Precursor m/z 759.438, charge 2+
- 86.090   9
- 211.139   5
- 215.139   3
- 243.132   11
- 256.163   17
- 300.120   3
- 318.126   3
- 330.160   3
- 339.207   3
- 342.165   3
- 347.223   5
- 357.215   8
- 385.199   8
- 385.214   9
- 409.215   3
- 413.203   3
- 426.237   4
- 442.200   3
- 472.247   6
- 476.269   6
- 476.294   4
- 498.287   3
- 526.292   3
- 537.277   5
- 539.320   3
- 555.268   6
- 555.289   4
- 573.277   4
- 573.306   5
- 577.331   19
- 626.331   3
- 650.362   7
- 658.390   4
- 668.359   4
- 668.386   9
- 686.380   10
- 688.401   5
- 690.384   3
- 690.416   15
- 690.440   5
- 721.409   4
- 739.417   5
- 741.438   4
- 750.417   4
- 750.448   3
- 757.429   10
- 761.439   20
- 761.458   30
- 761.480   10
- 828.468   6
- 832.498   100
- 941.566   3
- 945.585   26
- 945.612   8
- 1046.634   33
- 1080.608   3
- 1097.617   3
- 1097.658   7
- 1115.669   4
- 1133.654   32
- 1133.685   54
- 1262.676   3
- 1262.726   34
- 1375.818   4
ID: AALESTLAAITESLK [confident]
Elemental formula: C66H116N16O24; Monoisotopic mass: 1516.8348 Da; Explained intensity: 55%; Bonds covered: 11 of 14; Protein match: DNA-binding protein HU-alpha (hupA, P0ACF2); Taxon: Escherichia coli; Measured neutral mass: 1516.861 Da; Order not shown by the fragments: S13-K15
Interpreted peaks: b3 at 256.163, y3 at 347.223, a4 at 357.215, b4 at 385.214, b5 at 472.247, y4 at 476.269, b6-18 at 555.268, b6 at 573.277, y5 at 577.331, b7-18 at 668.359, b7 at 686.380, y13^2+ at 688.401, y6 at 690.416, b8-18 at 739.417, prec-18^2+ at 750.417, b8 at 757.429, y7 at 761.439, b9 at 828.468, y8 at 832.498, y9 at 945.585, y10 at 1046.634, y11 at 1133.654, y12 at 1262.676

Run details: The sample was sourced from Escherichia coli. Sample conditions: extract: phosphopeptide enrichment. Enzymatic digestion was performed using trypsin. The instrument used was TripleTOF 5600.